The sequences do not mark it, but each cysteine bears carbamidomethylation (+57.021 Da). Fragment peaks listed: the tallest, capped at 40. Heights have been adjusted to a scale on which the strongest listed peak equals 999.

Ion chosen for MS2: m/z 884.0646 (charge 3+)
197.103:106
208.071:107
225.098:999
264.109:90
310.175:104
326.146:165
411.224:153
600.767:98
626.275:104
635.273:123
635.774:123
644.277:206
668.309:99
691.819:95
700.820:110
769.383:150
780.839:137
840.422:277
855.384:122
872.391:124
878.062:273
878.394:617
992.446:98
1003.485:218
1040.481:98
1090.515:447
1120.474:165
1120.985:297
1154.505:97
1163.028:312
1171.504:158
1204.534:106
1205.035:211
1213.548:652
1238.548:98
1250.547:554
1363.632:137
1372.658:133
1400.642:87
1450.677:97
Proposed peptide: SHTGERPFQCSLCSYASRDTYK [0.99]
Mods: only the fixed ones
Calculated mass: 2649.1700 Da
Mass error: +0.7 ppm
Matched intensity: 88%
Bond coverage: 13 of 21
Measured neutral mass: 2649.172 Da
Order taken from the database: S1-H2, G4-R6, P7-Q9, S17-D19, Y21-K22
Ions assigned: 197.103: a2, 225.098: b2, 310.175: y2, 326.146: b3, 411.224: y3, 600.767: b10^2, 635.273: b11-H2O^2, 635.774: b11-NH3^2, 644.277: b11^2, 668.309: b6, 691.819: b12-H2O^2, 700.820: b12^2, 769.383: y6, 780.839: b13^2, 840.422: y7, 878.062: precursor-H2O^3, 878.394: precursor-NH3^3, 1003.485: y8, 1040.481: b9, 1090.515: y9, 1120.474: b19^2, 1120.985: b19^2 M+1, 1154.505: y19-NH3^2, 1163.028: y19^2, 1204.534: y20-H2O^2, 1205.035: y20-NH3^2, 1213.548: y20^2, 1250.547: y10, 1363.632: y11, 1400.642: b12, 1450.677: y12

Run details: This sample is of Homo sapiens origin. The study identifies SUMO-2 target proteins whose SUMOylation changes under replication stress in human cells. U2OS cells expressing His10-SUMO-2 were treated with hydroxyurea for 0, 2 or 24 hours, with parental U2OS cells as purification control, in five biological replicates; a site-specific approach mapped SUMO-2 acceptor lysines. The sample: strain: U2OS; treatment: hydroxyurea; time: 24 h; extract: His10-SUMO-2 conjugate purification (denaturing). Protein digestion was performed with trypsin. Fragmentation used: HCD.